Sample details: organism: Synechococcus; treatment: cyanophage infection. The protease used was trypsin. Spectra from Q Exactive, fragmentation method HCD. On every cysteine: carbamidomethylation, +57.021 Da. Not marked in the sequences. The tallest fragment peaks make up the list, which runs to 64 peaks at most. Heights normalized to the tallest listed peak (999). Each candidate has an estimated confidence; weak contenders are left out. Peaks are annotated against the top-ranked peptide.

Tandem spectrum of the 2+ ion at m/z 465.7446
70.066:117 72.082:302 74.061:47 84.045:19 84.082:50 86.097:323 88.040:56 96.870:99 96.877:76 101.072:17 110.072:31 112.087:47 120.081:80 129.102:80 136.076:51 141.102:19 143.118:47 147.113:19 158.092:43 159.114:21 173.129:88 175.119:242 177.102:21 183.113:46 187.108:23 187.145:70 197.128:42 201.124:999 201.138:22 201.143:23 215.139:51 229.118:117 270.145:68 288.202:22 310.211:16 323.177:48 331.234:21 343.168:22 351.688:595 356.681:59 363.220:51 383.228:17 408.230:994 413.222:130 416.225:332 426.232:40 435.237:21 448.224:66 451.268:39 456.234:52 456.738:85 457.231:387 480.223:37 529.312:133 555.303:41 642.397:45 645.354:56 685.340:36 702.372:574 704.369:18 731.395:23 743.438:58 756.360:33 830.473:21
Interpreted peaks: 175.119 is y1; 645.354 is y5; 323.177 is y5^2; 702.372 is y6; 351.688 is y6^2; 408.230 is y7^2; 229.118 is b2; 158.092 is y1-NH3; 685.340 is y6-NH3; 88.040 is a1; 201.124 is a2; 456.738 is parent-H2O^2; 457.231 is parent-NH3^2; 72.082 is V immonium; 86.097 is L/I immonium; 110.072 is H immonium; 112.087 is R-NH3 immonium; 120.081 is F immonium
Leading candidate: DLGFSHVR
Chance of being right: 0.85
Mass error: +2.9 ppm
Explained intensity: 68%
Cleavages seen: 4 of 7